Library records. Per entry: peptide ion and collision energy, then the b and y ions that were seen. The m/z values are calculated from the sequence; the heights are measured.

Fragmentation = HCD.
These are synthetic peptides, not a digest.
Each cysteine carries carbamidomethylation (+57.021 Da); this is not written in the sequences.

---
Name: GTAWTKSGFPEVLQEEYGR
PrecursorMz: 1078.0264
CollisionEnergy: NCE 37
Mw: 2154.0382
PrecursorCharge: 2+
peaks:
  - mz: 159.0764
    intensity: 115
    assignment: "b2"
  - mz: 175.1190
    intensity: 262
    assignment: "y1"
  - mz: 232.1404
    intensity: 89
    assignment: "y2"
  - mz: 395.2037
    intensity: 277
    assignment: "y3"
  - mz: 416.1928
    intensity: 94
    assignment: "b4"
  - mz: 524.2463
    intensity: 171
    assignment: "y4"
  - mz: 653.2889
    intensity: 136
    assignment: "y5"
  - mz: 781.3475
    intensity: 126
    assignment: "y6"
  - mz: 894.4316
    intensity: 112
    assignment: "y7"
  - mz: 993.5000
    intensity: 255
    assignment: "y8"
  - mz: 1219.5953
    intensity: 999
    assignment: "y10"
  - mz: 1366.6637
    intensity: 125
    assignment: "y11"
  - mz: 1423.6852
    intensity: 408
    assignment: "y12"
  - mz: 1510.7173
    intensity: 511
    assignment: "y13"
  - mz: 1638.8123
    intensity: 238
    assignment: "y14"
  - mz: 1739.8599
    intensity: 100
    assignment: "y15"

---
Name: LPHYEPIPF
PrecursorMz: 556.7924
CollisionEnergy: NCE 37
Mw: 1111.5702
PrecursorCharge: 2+
peaks:
  - mz: 166.0863
    intensity: 39
    assignment: "y1"
  - mz: 211.1441
    intensity: 22
    assignment: "b2"
  - mz: 263.1390
    intensity: 999
    assignment: "y2"
  - mz: 320.6581
    intensity: 4
    assignment: "b5 2+"
  - mz: 348.2030
    intensity: 113
    assignment: "b3"
  - mz: 369.1845
    intensity: 31
    assignment: "b6 2+"
  - mz: 511.2664
    intensity: 57
    assignment: "b4"
  - mz: 640.3090
    intensity: 191
    assignment: "b5"
  - mz: 737.3617
    intensity: 86
    assignment: "b6"
  - mz: 850.4457
    intensity: 52
    assignment: "b7"

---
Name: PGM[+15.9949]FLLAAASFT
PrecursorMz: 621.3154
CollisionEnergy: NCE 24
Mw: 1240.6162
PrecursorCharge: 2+
peaks:
  - mz: 120.0655
    intensity: 515
    assignment: "y1"
  - mz: 267.1339
    intensity: 723
    assignment: "y2"
  - mz: 302.1169
    intensity: 243
    assignment: "b3"
  - mz: 354.1660
    intensity: 418
    assignment: "y3"
  - mz: 425.2031
    intensity: 196
    assignment: "y4"
  - mz: 562.2694
    intensity: 773
    assignment: "b5"
  - mz: 567.2773
    intensity: 397
    assignment: "y6"
  - mz: 675.3535
    intensity: 788
    assignment: "b6"
  - mz: 746.3906
    intensity: 999
    assignment: "b7"
  - mz: 817.4277
    intensity: 547
    assignment: "b8"
  - mz: 888.4648
    intensity: 591
    assignment: "b9"
  - mz: 975.4968
    intensity: 541
    assignment: "b10"

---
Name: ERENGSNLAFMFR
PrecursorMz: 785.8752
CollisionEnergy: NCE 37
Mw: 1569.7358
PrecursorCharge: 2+
peaks:
  - mz: 175.1190
    intensity: 999
    assignment: "y1"
  - mz: 286.1510
    intensity: 222
    assignment: "b2"
  - mz: 322.1874
    intensity: 123
    assignment: "y2"
  - mz: 453.2278
    intensity: 158
    assignment: "y3"
  - mz: 671.3334
    intensity: 259
    assignment: "y5"
  - mz: 721.3539
    intensity: 217
    assignment: "y12 2+"
  - mz: 784.4174
    intensity: 128
    assignment: "y6"
  - mz: 787.3329
    intensity: 295
    assignment: "b7"
  - mz: 971.4541
    intensity: 308
    assignment: "b9"
  - mz: 985.4924
    intensity: 127
    assignment: "y8"
  - mz: 1042.5139
    intensity: 225
    assignment: "y9"
  - mz: 1118.5225
    intensity: 290
    assignment: "b10"
  - mz: 1156.5568
    intensity: 120
    assignment: "y10"
  - mz: 1285.5994
    intensity: 151
    assignment: "y11"

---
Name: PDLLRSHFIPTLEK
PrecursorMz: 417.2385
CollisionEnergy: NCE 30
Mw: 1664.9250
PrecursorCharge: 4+
peaks:
  - mz: 147.1128
    intensity: 191
    assignment: "y1"
  - mz: 213.0870
    intensity: 90
    assignment: "b2"
  - mz: 273.8206
    intensity: 24
    assignment: "b7 3+"
  - mz: 276.1554
    intensity: 123
    assignment: "y2"
  - mz: 294.1736
    intensity: 378
    assignment: "y5 2+"
  - mz: 322.8434
    intensity: 36
    assignment: "b8 3+"
  - mz: 326.1711
    intensity: 48
    assignment: "b3"
  - mz: 360.5381
    intensity: 11
    assignment: "b9 3+"
  - mz: 389.2395
    intensity: 180
    assignment: "y3"
  - mz: 410.2272
    intensity: 999
    assignment: "b7 2+"
  - mz: 439.2551
    intensity: 35
    assignment: "b4"
  - mz: 483.7614
    intensity: 541
    assignment: "b8 2+"
  - mz: 490.2871
    intensity: 222
    assignment: "y4"
  - mz: 540.3035
    intensity: 71
    assignment: "b9 2+"
  - mz: 587.3399
    intensity: 733
    assignment: "y5"
  - mz: 588.8298
    intensity: 11
    assignment: "b10 2+"
  - mz: 595.3562
    intensity: 20
    assignment: "b5"
  - mz: 682.3882
    intensity: 37
    assignment: "b6"
  - mz: 700.4240
    intensity: 16
    assignment: "y6"
  - mz: 727.4299
    intensity: 9
    assignment: "y12 2+"
  - mz: 819.4471
    intensity: 491
    assignment: "b7"
  - mz: 966.5156
    intensity: 43
    assignment: "b8"
  - mz: 1079.5996
    intensity: 12
    assignment: "b9"

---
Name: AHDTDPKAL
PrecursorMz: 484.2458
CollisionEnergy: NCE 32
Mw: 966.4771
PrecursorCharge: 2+
peaks:
  - mz: 132.1019
    intensity: 119
    assignment: "y1"
  - mz: 203.1390
    intensity: 202
    assignment: "y2"
  - mz: 209.1033
    intensity: 892
    assignment: "b2"
  - mz: 324.1302
    intensity: 207
    assignment: "b3"
  - mz: 331.2340
    intensity: 140
    assignment: "y3"
  - mz: 383.1799
    intensity: 128
    assignment: "b7 2+"
  - mz: 418.6985
    intensity: 53
    assignment: "b8 2+"
  - mz: 425.1779
    intensity: 77
    assignment: "b4"
  - mz: 428.2867
    intensity: 611
    assignment: "y4"
  - mz: 448.7273
    intensity: 60
    assignment: "y8 2+"
  - mz: 540.2049
    intensity: 999
    assignment: "b5"
  - mz: 637.2576
    intensity: 85
    assignment: "b6"
  - mz: 759.3883
    intensity: 122
    assignment: "y7"
  - mz: 765.3526
    intensity: 28
    assignment: "b7"

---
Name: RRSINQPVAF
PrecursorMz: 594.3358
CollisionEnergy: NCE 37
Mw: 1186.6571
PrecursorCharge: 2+
peaks:
  - mz: 166.0863
    intensity: 470
    assignment: "y1"
  - mz: 237.1234
    intensity: 173
    assignment: "y2"
  - mz: 314.1879
    intensity: 290
    assignment: "b5 2+"
  - mz: 378.2172
    intensity: 691
    assignment: "b6 2+"
  - mz: 426.7436
    intensity: 999
    assignment: "b7 2+"
  - mz: 433.2445
    intensity: 219
    assignment: "y4"
  - mz: 476.2778
    intensity: 587
    assignment: "b8 2+"
  - mz: 511.7963
    intensity: 248
    assignment: "b9 2+"
  - mz: 513.3256
    intensity: 324
    assignment: "b4"
  - mz: 627.3685
    intensity: 175
    assignment: "b5"
  - mz: 755.4271
    intensity: 209
    assignment: "b6"

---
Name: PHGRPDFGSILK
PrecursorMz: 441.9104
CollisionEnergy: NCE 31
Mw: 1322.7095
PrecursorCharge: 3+
peaks:
  - mz: 147.1128
    intensity: 829
    assignment: "y1"
  - mz: 187.1441
    intensity: 14
    assignment: "y3 2+"
  - mz: 224.6244
    intensity: 24
    assignment: "b4 2+"
  - mz: 235.1190
    intensity: 427
    assignment: "b2"
  - mz: 260.1969
    intensity: 393
    assignment: "y2"
  - mz: 330.6642
    intensity: 121
    assignment: "b6 2+"
  - mz: 373.2809
    intensity: 27
    assignment: "y3"
  - mz: 404.1985
    intensity: 30
    assignment: "b7 2+"
  - mz: 438.7449
    intensity: 25
    assignment: "y8 2+"
  - mz: 448.2415
    intensity: 25
    assignment: "b4"
  - mz: 476.2252
    intensity: 798
    assignment: "b9 2+"
  - mz: 517.3344
    intensity: 78
    assignment: "y5"
  - mz: 532.7672
    intensity: 250
    assignment: "b10 2+"
  - mz: 545.3062
    intensity: 786
    assignment: "y10 2+"
  - mz: 613.8356
    intensity: 999
    assignment: "y11 2+"
  - mz: 660.3212
    intensity: 37
    assignment: "b6"
  - mz: 664.4028
    intensity: 104
    assignment: "y6"
  - mz: 876.4825
    intensity: 42
    assignment: "y8"
  - mz: 951.4431
    intensity: 211
    assignment: "b9"
  - mz: 1064.5272
    intensity: 100
    assignment: "b10"

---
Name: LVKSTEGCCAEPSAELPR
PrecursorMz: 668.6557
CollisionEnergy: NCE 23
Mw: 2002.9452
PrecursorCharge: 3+
peaks:
  - mz: 213.1598
    intensity: 84
    assignment: "b2"
  - mz: 272.1717
    intensity: 63
    assignment: "y2"
  - mz: 385.2138
    intensity: 758
    assignment: "y7 2+"
  - mz: 449.7351
    intensity: 32
    assignment: "y8 2+"
  - mz: 514.2984
    intensity: 45
    assignment: "y4"
  - mz: 518.2335
    intensity: 29
    assignment: "b9 2+"
  - mz: 553.7521
    intensity: 101
    assignment: "b10 2+"
  - mz: 565.2690
    intensity: 32
    assignment: "y10 2+"
  - mz: 585.3355
    intensity: 53
    assignment: "y5"
  - mz: 618.2734
    intensity: 356
    assignment: "b11 2+"
  - mz: 672.3675
    intensity: 73
    assignment: "y6"
  - mz: 769.4203
    intensity: 999
    assignment: "y7"
  - mz: 875.4291
    intensity: 65
    assignment: "b8"
  - mz: 896.4036
    intensity: 64
    assignment: "y16 2+"
  - mz: 898.4629
    intensity: 120
    assignment: "y8"
  - mz: 915.4241
    intensity: 37
    assignment: "b17 2+"
  - mz: 969.5000
    intensity: 50
    assignment: "y9"
  - mz: 1235.5394
    intensity: 176
    assignment: "b11"

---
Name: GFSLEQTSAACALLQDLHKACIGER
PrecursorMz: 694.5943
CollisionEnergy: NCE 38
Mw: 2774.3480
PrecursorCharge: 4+
peaks:
  - mz: 175.1190
    intensity: 448
    assignment: "y1"
  - mz: 181.0951
    intensity: 25
    assignment: "y3 2+"
  - mz: 205.0972
    intensity: 675
    assignment: "b2"
  - mz: 292.1292
    intensity: 617
    assignment: "b3"
  - mz: 304.1616
    intensity: 54
    assignment: "y2"
  - mz: 361.1830
    intensity: 290
    assignment: "y3"
  - mz: 405.2133
    intensity: 45
    assignment: "b4"
  - mz: 474.2671
    intensity: 128
    assignment: "y4"
  - mz: 485.7480
    intensity: 329
    assignment: "y8 2+"
  - mz: 518.2803
    intensity: 36
    assignment: "y13 3+"
  - mz: 534.2559
    intensity: 79
    assignment: "b5"
  - mz: 542.2900
    intensity: 240
    assignment: "y9 2+"
  - mz: 595.3029
    intensity: 61
    assignment: "y15 3+"
  - mz: 599.8035
    intensity: 304
    assignment: "y10 2+"
  - mz: 634.2977
    intensity: 337
    assignment: "y5"
  - mz: 663.8328
    intensity: 365
    assignment: "y11 2+"
  - mz: 705.3348
    intensity: 927
    assignment: "y6"
  - mz: 720.3748
    intensity: 999
    assignment: "y12 2+"
  - mz: 776.9169
    intensity: 740
    assignment: "y13 2+"
  - mz: 812.4354
    intensity: 697
    assignment: "y14 2+"
  - mz: 833.4298
    intensity: 752
    assignment: "y7"
  - mz: 892.4507
    intensity: 632
    assignment: "y15 2+"
  - mz: 927.9693
    intensity: 526
    assignment: "y16 2+"
  - mz: 963.4879
    intensity: 303
    assignment: "y17 2+"
  - mz: 970.4887
    intensity: 586
    assignment: "y8"
  - mz: 1007.0038
    intensity: 289
    assignment: "y18 2+"
  - mz: 1057.5277
    intensity: 202
    assignment: "y19 2+"
  - mz: 1083.5728
    intensity: 268
    assignment: "y9"
  - mz: 1198.5997
    intensity: 323
    assignment: "y10"
  - mz: 1326.6583
    intensity: 245
    assignment: "y11"
  - mz: 1439.7423
    intensity: 222
    assignment: "y12"
  - mz: 1552.8264
    intensity: 82
    assignment: "y13"

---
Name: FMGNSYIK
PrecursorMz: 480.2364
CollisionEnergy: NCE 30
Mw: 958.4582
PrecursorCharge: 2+
peaks:
  - mz: 147.1128
    intensity: 68
    assignment: "y1"
  - mz: 260.1969
    intensity: 83
    assignment: "y2"
  - mz: 279.1162
    intensity: 59
    assignment: "b2"
  - mz: 336.1376
    intensity: 7
    assignment: "b3"
  - mz: 406.7022
    intensity: 13
    assignment: "y7 2+"
  - mz: 423.2602
    intensity: 44
    assignment: "y3"
  - mz: 510.2922
    intensity: 49
    assignment: "y4"
  - mz: 624.3351
    intensity: 38
    assignment: "y5"
  - mz: 681.3566
    intensity: 999
    assignment: "y6"
  - mz: 812.3971
    intensity: 396
    assignment: "y7"

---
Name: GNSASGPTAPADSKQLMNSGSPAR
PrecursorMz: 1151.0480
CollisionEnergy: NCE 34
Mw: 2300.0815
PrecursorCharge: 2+
peaks:
  - mz: 172.0717
    intensity: 45
    assignment: "b2"
  - mz: 175.1190
    intensity: 89
    assignment: "y1"
  - mz: 259.1037
    intensity: 80
    assignment: "b3"
  - mz: 343.2088
    intensity: 170
    assignment: "y3"
  - mz: 430.2408
    intensity: 57
    assignment: "y4"
  - mz: 487.2623
    intensity: 68
    assignment: "y5"
  - mz: 574.2944
    intensity: 86
    assignment: "y6"
  - mz: 638.3273
    intensity: 39
    assignment: "y12 2+"
  - mz: 688.3373
    intensity: 191
    assignment: "y7"
  - mz: 743.3318
    intensity: 63
    assignment: "b9"
  - mz: 779.8857
    intensity: 209
    assignment: "y15 2+"
  - mz: 815.4043
    intensity: 117
    assignment: "y16 2+"
  - mz: 819.3777
    intensity: 219
    assignment: "y8"
  - mz: 914.4545
    intensity: 113
    assignment: "y18 2+"
  - mz: 932.4619
    intensity: 167
    assignment: "y9"
  - mz: 942.9653
    intensity: 134
    assignment: "y19 2+"
  - mz: 986.4813
    intensity: 81
    assignment: "y20 2+"
  - mz: 1060.5204
    intensity: 260
    assignment: "y10"
  - mz: 1188.6154
    intensity: 96
    assignment: "y11"
  - mz: 1275.6473
    intensity: 426
    assignment: "y12"
  - mz: 1390.6743
    intensity: 105
    assignment: "y13"
  - mz: 1558.7642
    intensity: 999
    assignment: "y15"
  - mz: 1629.8013
    intensity: 104
    assignment: "y16"
  - mz: 1827.9017
    intensity: 48
    assignment: "y18"
  - mz: 1884.9232
    intensity: 39
    assignment: "y19"
  - mz: 1971.9553
    intensity: 38
    assignment: "y20"